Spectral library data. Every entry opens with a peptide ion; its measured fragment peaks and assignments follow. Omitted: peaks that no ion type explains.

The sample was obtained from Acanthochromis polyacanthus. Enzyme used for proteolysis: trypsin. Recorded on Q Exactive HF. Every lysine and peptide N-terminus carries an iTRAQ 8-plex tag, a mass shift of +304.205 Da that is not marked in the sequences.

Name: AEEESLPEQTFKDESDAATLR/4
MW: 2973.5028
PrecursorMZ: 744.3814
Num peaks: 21
101.071 26 Q immonium
102.055 37 E immonium
112.087 17 R-NH3 immonium
175.119 100 y1
305.210 54 intact tag
355.162 19 int PEQ
376.246 56 b1
505.291 52 b2
531.323 40 y5
634.331 45 b3
733.380 19 y7
763.367 42 b4
822.412 7 a5
832.397 94 b5-H2O
850.406 78 b5
862.425 19 y8
935.496 7 a6
945.476 20 b6-H2O
963.499 38 b6
977.452 32 y9
1006.508 34 y15 2+
Confidence: 99%

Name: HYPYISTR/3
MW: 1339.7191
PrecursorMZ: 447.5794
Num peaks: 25
110.072 86 H immonium
112.087 4 R-NH3 immonium
136.076 100 Y immonium
158.093 7 y1-NH3
161.094 1 int ST-CO
175.119 23 y1
189.087 1 int ST
233.128 22 int YP-CO
259.139 4 y2-NH3
261.123 18 int YP
276.167 2 y2
305.210 15 intact tag
346.171 4 y3-NH3
363.198 9 y3
374.210 2 int PYI
414.274 17 a1
442.269 34 b1
458.273 1 y4-H2O
476.282 18 y4
577.338 2 a2
605.336 1 b2
639.347 17 y5
719.376 1 y6-NH3
736.398 27 y6
899.452 2 y7
Confidence: 99%

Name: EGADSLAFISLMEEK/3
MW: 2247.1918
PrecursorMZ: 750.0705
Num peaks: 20
104.053 21 M immonium
305.211 29 intact tag
406.258 10 a1
434.251 15 b1
451.316 90 y1
562.342 10 y2-H2O
580.359 35 y2
677.339 16 b4
691.387 10 y3-H2O
709.402 39 y3
746.356 15 b5-H2O
764.367 30 b5
840.446 34 y4
859.445 12 b6-H2O
877.453 30 b6
948.492 100 b7
953.529 8 y5
1040.557 13 y6
1095.563 46 b8
1277.664 15 b10-H2O
Confidence: 99%

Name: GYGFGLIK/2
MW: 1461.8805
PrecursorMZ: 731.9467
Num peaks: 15
305.210 34 intact tag
362.232 57 b1
451.315 100 y1
497.298 24 a2
525.294 34 b2
564.401 13 y2
582.316 33 b3
701.387 11 a4
729.386 24 b4
734.505 9 y4
786.409 57 b5
871.490 21 a6
899.490 57 b6
938.603 9 y6
1012.570 26 b7
Confidence: 99%